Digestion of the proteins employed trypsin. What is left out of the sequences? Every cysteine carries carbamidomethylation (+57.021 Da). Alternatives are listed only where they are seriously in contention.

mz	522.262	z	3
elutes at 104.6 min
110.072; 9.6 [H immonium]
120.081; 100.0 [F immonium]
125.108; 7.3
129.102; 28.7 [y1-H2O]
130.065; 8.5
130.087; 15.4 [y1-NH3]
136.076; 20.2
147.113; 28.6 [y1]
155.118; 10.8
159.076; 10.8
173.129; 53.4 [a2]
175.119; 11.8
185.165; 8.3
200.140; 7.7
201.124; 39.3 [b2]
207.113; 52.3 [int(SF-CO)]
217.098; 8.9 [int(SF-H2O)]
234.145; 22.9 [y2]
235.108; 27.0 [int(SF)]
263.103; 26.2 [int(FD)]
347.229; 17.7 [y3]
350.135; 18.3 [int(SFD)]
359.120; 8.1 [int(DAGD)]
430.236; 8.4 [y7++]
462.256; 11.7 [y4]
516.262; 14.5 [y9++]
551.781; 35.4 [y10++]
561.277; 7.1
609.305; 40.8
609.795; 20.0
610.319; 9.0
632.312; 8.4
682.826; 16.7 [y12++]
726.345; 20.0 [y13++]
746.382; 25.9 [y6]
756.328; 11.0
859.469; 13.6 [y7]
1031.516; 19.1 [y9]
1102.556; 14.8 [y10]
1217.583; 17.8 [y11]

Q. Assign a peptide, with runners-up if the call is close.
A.
  LSFDAGDLHFDLSK 99%

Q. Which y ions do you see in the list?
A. y1, y2, y3, y4, y6, y7, y9, y10, y11, y12 and y13.

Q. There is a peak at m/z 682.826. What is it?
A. You are looking at y12++ at m/z 682.826, which corresponds to the last 12 residues (FDAGDLHFDLSK), charge 2+.